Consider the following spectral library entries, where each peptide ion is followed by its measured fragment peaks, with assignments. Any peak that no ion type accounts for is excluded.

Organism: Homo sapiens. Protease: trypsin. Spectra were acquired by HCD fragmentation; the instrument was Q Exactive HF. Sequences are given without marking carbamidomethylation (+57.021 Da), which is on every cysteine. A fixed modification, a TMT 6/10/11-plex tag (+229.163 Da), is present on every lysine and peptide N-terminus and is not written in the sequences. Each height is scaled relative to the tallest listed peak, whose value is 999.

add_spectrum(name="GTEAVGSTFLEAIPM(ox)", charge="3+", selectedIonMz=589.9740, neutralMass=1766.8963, ions=[
    (120.081, 460, "F immonium"),
    (166.053, 389, "y1"),
    (185.127, 27, "AI internal"),
    (199.108, 342, "y2-64"),
    (201.087, 31, "EA internal"),
    (215.139, 35, "LE-28 internal"),
    (221.129, 36, "TF-28 internal"),
    (230.170, 83, "cleaved tag"),
    (233.165, 78, "FL-28 internal"),
    (243.134, 94, "LE internal"),
    (249.123, 23, "TF internal"),
    (261.160, 49, "FL internal"),
    (263.106, 999, "y2"),
    (314.171, 57, "LEA internal"),
    (390.202, 27, "FLE internal"),
    (489.289, 48, "a3"),
    (517.285, 265, "b3"),
    (560.327, 77, "a4"),
    (570.312, 23, "b4-18"),
    (588.322, 549, "b4"),
    (659.394, 70, "a5"),
    (687.390, 272, "b5"),
    (744.411, 222, "b6"),
    (803.447, 20, "a7"),
    (813.433, 96, "b7-18"),
    (831.444, 67, "b7"),
    (904.496, 22, "a8"),
    (914.481, 188, "b8-18"),
    (932.492, 86, "b8"),
    (1051.563, 21, "a9"),
    (1061.549, 30, "b9-18"),
    (1079.560, 45, "b9")
])
Certainty: 99%